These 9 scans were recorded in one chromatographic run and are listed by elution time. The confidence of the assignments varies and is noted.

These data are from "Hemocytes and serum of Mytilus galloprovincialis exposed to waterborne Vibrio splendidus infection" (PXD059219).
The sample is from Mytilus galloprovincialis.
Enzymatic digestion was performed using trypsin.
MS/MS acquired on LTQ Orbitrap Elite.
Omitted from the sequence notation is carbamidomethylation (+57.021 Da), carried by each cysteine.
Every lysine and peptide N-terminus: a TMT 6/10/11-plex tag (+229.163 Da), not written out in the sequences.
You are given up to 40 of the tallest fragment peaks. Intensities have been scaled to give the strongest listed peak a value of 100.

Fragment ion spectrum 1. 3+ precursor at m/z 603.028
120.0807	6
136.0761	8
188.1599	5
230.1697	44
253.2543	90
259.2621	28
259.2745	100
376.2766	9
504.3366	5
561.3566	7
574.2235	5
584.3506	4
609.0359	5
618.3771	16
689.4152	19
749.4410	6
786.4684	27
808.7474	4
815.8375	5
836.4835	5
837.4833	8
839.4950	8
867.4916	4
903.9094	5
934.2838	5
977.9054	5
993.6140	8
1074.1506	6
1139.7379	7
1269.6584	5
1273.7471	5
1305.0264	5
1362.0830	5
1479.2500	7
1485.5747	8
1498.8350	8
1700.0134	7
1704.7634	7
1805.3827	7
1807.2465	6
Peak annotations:
m/z 376.2766: y1
m/z 504.3366: y2
m/z 561.3566: y3
m/z 618.3771: y4
m/z 689.4152: y5
m/z 786.4684: y6
m/z 120.0807: immonium F
m/z 230.1697: whole tag
Peptide: GKETFPAGGQK
Chance of being right: 0.99
Close rivals: none found
Molecular formula: C73[13C]12H138N17[15N]3O22; Calculated mass: 1806.0608 Da; Matched intensity: 26%; Species: Mytilus galloprovincialis; Observed mass: 1806.062 Da

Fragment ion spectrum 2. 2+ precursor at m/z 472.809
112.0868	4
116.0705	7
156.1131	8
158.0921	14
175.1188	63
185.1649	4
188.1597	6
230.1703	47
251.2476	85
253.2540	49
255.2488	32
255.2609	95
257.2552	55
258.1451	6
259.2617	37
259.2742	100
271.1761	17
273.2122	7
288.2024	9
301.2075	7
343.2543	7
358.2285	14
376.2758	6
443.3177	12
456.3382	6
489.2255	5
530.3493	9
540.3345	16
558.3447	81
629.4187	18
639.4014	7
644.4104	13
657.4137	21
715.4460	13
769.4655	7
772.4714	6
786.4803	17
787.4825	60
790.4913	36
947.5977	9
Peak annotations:
m/z 175.1188: y1
m/z 288.2024: y2
m/z 644.4104: y6
m/z 301.2075: b1
m/z 358.2285: b2
m/z 558.3447: b4
m/z 657.4137: b5
m/z 158.0921: y1-NH3
m/z 271.1761: y2-NH3
m/z 540.3345: b4-H2O
m/z 639.4014: b5-H2O
m/z 273.2122: a1
m/z 443.3177: a3
m/z 530.3493: a4
m/z 629.4187: a5
m/z 258.1451: internal GIS
m/z 112.0868: immonium R-NH3
m/z 230.1703: whole tag
Peptide: AGISVIR
Chance of being right: 0.95
Close rivals: none found
Molecular formula: C39[13C]4H78N11[15N]O11; Calculated mass: 943.6018 Da; Matched intensity: 36%; Species: Mytilus galloprovincialis; Observed mass: 943.603 Da

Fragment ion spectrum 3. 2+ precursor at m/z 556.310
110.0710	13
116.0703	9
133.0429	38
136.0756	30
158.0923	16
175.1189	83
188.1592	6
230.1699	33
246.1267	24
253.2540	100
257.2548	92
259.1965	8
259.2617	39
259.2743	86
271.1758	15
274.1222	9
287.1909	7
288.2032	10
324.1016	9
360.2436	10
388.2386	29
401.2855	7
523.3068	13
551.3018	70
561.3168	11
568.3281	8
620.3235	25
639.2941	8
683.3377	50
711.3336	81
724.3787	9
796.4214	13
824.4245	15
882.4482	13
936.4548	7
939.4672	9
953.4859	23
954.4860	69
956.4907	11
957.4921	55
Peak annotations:
m/z 175.1189: y1
m/z 288.2032: y2
m/z 401.2855: y3
m/z 561.3168: y4
m/z 724.3787: y5
m/z 287.1909: b1
m/z 388.2386: b2
m/z 551.3018: b3
m/z 711.3336: b4
m/z 824.4245: b5
m/z 158.0923: y1-NH3
m/z 271.1758: y2-NH3
m/z 259.1965: a1
m/z 360.2436: a2
m/z 523.3068: a3
m/z 683.3377: a4
m/z 796.4214: a5
m/z 133.0429: immonium C(cam)
m/z 136.0756: immonium Y
m/z 230.1699: whole tag
Peptide: GTYCILR
Chance of being right: 0.99
Close rivals: none found
Molecular formula: C46[13C]4H83N12[15N]O13S; Calculated mass: 1110.6059 Da; Matched intensity: 47%; Observed mass: 1110.605 Da

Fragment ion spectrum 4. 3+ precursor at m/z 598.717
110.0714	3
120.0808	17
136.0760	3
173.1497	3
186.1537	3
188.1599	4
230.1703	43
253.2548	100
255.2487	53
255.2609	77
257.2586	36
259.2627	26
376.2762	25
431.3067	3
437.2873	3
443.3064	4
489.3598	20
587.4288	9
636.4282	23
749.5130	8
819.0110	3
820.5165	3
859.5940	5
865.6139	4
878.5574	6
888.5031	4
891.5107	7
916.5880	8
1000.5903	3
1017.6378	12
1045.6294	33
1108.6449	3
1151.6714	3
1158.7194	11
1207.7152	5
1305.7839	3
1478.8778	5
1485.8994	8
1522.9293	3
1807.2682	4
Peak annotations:
m/z 376.2762: y1
m/z 489.3598: y2
m/z 636.4282: y3
m/z 749.5130: y4
m/z 878.5574: y5
m/z 1108.6449: y7
m/z 1207.7152: y8
m/z 587.4288: b1
m/z 916.5880: b4
m/z 1045.6294: b5
m/z 1158.7194: b6
m/z 1305.7839: b7
m/z 1017.6378: a5
m/z 120.0808: immonium F
m/z 230.1703: whole tag
Peptide: KVTEEIFLK
Chance of being right: 0.99
Close rivals: none found
Molecular formula: C76[13C]12H147N14[15N]3O21; Calculated mass: 1793.1271 Da; Matched intensity: 38%; Species: Mytilus galloprovincialis; Observed mass: 1793.129 Da

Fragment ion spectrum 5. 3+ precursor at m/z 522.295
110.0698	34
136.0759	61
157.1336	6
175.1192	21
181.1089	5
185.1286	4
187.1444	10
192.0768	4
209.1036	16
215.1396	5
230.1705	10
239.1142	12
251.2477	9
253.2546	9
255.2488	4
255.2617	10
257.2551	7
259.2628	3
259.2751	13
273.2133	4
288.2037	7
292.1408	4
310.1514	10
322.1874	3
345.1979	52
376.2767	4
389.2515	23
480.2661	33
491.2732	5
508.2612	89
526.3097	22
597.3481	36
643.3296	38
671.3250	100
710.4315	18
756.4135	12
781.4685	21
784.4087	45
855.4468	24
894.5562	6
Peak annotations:
m/z 175.1192: y1
m/z 288.2037: y2
m/z 389.2515: y3
m/z 526.3097: y4
m/z 597.3481: y5
m/z 710.4315: y6
m/z 781.4685: y7
m/z 894.5562: y8
m/z 345.1979: b1
m/z 508.2612: b2
m/z 671.3250: b3
m/z 784.4087: b4
m/z 855.4468: b5
m/z 480.2661: a2
m/z 643.3296: a3
m/z 756.4135: a4
m/z 157.1336: internal LA-CO
m/z 181.1089: internal AH-CO
m/z 185.1286: internal LA
m/z 187.1444: internal TI-CO
m/z 209.1036: internal AH
m/z 215.1396: internal TI
m/z 239.1142: internal HT
m/z 292.1408: internal AHT-H2O
m/z 310.1514: internal AHT
m/z 322.1874: internal LAH
m/z 110.0698: immonium H
m/z 136.0759: immonium Y
m/z 230.1705: whole tag
Peptide: DYYLALAHTIR
Chance of being right: 0.99
Close rivals: none found
Molecular formula: C70[13C]4H114N17[15N]O19; Calculated mass: 1563.8612 Da; Matched intensity: 91%; Observed mass: 1563.863 Da

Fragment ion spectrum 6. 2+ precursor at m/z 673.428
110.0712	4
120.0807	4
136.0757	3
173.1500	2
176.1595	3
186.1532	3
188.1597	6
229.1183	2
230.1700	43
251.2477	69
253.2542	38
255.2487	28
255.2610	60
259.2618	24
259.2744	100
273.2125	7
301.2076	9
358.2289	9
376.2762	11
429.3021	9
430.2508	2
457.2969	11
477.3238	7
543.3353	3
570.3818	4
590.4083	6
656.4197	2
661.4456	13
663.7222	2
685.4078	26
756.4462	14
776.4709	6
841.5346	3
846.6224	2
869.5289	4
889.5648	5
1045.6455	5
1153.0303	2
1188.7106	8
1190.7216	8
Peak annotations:
m/z 376.2762: y1
m/z 477.3238: y2
m/z 590.4083: y3
m/z 661.4456: y4
m/z 776.4709: y5
m/z 889.5648: y6
m/z 1045.6455: y8
m/z 301.2076: b1
m/z 358.2289: b2
m/z 457.2969: b3
m/z 570.3818: b4
m/z 685.4078: b5
m/z 756.4462: b6
m/z 869.5289: b7
m/z 273.2125: a1
m/z 429.3021: a3
m/z 841.5346: a7
m/z 230.1700: whole tag
Peptide: AGVLDALTK
Chance of being right: 0.99
Close rivals: none found
Molecular formula: C55[13C]8H110N12[15N]2O17; Calculated mass: 1344.8382 Da; Matched intensity: 34%; Species: Mytilus galloprovincialis; Observed mass: 1344.841 Da

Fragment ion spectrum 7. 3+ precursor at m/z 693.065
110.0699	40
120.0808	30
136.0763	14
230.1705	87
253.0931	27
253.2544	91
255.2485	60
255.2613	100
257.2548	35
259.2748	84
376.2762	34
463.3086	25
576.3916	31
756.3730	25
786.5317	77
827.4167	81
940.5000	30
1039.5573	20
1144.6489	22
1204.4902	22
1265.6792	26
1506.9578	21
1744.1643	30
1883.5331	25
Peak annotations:
m/z 376.2762: y1
m/z 576.3916: y3
m/z 786.5317: y5
m/z 756.3730: b4
m/z 827.4167: b5
m/z 940.5000: b6
m/z 1039.5573: b7
m/z 110.0699: immonium H
m/z 120.0808: immonium F
m/z 136.0763: immonium Y
m/z 230.1705: whole tag
Peptide: FYTDALVHDPISLK
Chance of being right: 0.98
Close rivals: none found
Molecular formula: C92[13C]8H155N19[15N]2O26; Calculated mass: 2076.1661 Da; Matched intensity: 45%; Species: Mytilus galloprovincialis; Observed mass: 2076.173 Da

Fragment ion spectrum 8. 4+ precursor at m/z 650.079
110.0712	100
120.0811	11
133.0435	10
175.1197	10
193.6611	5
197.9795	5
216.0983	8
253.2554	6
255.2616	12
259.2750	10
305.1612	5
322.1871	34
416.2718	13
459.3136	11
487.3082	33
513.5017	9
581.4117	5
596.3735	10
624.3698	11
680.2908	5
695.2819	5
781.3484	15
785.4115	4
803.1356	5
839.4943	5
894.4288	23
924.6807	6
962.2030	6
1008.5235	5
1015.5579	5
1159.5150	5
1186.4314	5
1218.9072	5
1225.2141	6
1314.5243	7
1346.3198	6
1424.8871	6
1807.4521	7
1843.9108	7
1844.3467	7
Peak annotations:
m/z 175.1197: y1
m/z 322.1871: y2
m/z 680.2908: y5
m/z 781.3484: y6
m/z 894.4288: y7
m/z 416.2718: b2
m/z 487.3082: b3
m/z 624.3698: b4
m/z 305.1612: y2-NH3
m/z 459.3136: a3
m/z 596.3735: a4
m/z 216.0983: internal TN
m/z 110.0712: immonium H
m/z 120.0811: immonium F
m/z 133.0435: immonium C(cam)
Peptide: VSAHCAEQLLDHIITNEDFR
Chance of being right: 0.90
Close rivals: none found
Molecular formula: C109[13C]4H178N31[15N]O36S; Calculated mass: 2596.2907 Da; Matched intensity: 66%; Species: Mytilus galloprovincialis; Observed mass: 2596.287 Da

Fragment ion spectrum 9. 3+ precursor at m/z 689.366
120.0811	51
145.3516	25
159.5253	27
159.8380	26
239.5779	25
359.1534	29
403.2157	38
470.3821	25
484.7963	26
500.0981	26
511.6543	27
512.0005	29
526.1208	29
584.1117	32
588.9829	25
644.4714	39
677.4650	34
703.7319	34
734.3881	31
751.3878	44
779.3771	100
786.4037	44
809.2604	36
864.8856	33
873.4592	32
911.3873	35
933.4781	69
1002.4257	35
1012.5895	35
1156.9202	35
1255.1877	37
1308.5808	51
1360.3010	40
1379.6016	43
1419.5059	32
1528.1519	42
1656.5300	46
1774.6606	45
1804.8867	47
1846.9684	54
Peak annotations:
m/z 786.4037: y7
m/z 933.4781: y8
m/z 779.3771: b5
m/z 751.3878: a5
m/z 120.0811: immonium F
Peptide: GDFTEALGIFDTQIGPR
Chance of being right: 0.60
Close rivals: none found
Observed mass: 2065.076 Da